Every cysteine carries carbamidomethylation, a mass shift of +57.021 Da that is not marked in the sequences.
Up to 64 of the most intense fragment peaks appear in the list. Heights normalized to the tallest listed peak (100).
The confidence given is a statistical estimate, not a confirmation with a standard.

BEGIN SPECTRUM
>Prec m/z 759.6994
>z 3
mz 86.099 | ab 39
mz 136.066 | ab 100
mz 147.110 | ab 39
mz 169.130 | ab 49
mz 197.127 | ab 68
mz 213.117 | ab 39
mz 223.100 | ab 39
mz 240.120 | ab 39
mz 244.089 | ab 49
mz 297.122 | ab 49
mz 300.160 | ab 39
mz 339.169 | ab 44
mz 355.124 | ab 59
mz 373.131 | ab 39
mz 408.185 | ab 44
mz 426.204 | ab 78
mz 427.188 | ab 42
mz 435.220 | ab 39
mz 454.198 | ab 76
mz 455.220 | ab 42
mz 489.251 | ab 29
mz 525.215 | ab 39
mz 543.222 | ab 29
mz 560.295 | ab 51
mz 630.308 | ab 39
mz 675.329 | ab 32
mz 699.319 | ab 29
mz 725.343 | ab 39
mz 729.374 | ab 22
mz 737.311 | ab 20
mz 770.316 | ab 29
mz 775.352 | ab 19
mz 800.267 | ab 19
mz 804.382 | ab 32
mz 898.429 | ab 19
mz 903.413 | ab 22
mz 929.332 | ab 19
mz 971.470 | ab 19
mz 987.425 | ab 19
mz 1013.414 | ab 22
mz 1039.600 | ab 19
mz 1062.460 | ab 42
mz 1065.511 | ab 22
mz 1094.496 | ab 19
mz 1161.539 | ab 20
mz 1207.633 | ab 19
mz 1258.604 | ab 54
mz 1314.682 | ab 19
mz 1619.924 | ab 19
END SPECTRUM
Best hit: EGADVAISYLPVEEEDAQDVK
Estimated probability: 0.90
Mods: none
Precursor error: +3.0 ppm
Matched intensity: 30%
Source protein: Uncharacterized oxidoreductase YghA (yghA, P0AG85)
Residues: 72-92
Organism: Escherichia coli
Neutral mass: 2276.076 Da
Order taken from the database: E1-D4, V5-L10, A17-V20
Peak annotations:
- y1, 147.110
- y5, 560.295
- y6, 675.329
- y7, 804.382
- y9, 1062.460
- y10, 1161.539
- y11, 1258.604
- b4, 373.131
- y20-H2O++, 1065.511
- b4-H2O, 355.124
- b5-H2O, 454.198
- b8-H2O, 725.343
- imm(L/I), 86.099

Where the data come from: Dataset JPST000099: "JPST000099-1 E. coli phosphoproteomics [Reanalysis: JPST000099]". Organism of origin: Escherichia coli. Conditions of this sample: extract: phosphopeptide enrichment. The digestion used trypsin. The peptides were measured on TripleTOF 5600.